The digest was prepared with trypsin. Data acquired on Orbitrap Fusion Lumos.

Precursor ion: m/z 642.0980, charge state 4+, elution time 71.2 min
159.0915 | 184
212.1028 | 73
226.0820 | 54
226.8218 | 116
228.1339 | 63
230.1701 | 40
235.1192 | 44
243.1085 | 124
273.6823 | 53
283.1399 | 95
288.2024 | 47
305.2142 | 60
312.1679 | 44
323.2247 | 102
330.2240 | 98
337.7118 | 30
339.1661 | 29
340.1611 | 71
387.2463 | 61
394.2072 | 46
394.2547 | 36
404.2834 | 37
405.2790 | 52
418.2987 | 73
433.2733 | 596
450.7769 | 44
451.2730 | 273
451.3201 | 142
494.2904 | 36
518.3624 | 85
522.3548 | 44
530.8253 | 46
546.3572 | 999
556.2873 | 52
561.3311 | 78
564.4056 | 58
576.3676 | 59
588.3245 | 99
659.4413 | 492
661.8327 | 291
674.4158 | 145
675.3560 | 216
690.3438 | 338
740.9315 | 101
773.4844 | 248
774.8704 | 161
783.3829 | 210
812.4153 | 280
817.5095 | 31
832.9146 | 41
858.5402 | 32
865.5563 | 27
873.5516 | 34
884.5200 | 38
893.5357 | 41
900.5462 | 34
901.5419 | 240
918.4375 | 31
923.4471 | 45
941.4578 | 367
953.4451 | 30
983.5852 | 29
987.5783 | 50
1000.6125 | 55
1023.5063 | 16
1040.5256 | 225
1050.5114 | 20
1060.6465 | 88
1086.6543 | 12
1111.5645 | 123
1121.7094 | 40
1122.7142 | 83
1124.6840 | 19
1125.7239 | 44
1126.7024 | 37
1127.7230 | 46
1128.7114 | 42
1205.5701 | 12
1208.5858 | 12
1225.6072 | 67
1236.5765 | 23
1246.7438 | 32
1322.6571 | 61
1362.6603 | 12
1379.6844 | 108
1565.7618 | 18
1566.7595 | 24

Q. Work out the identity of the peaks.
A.
  159.0915 W immonium
  212.1028 int. PN
  228.1339 int. LN
  243.1085 int. NQ
  283.1399 int. PNA
  288.2024 y2
  305.2142 cleaved tag
  340.1611 int. GPNA
  405.2790 a1
  433.2733 b1
  518.3624 a2
  546.3572 b2
  556.2873 y9(2+)
  588.3245 y4
  659.4413 b3
  661.8327 y11(2+)
  675.3560 y5
  690.3438 y12(2+)
  773.4844 b4
  774.8704 y13-NH3(2+)
  783.3829 y13(2+)
  812.4153 y6
  832.9146 y14(2+)
  873.5516 a5
  884.5200 b5-NH3
  901.5419 b5
  923.4471 y7-H2O
  941.4578 y7
  983.5852 b6-NH3
  1000.6125 b6
  1023.5063 y8-NH3
  1040.5256 y8
  1111.5645 y9
  1208.5858 y10-NH3
  1225.6072 y10
  1322.6571 y11
  1362.6603 y12-NH3
  1379.6844 y12
  1565.7618 y13
  1566.7595 y13 M+1

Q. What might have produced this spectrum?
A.
1. (+304.21)-QLLNQVWGPNAVEHSHYLR	confident, 99%

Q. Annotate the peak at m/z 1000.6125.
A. That peak, m/z 1000.6125, is b6: the first 6 residues (QLLNQV), charge 1+.

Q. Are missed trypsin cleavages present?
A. Zero.

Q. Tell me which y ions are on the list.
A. y2, y4, y5, y6, y7, y8, y9, y10, y11, y12, y13 and y14.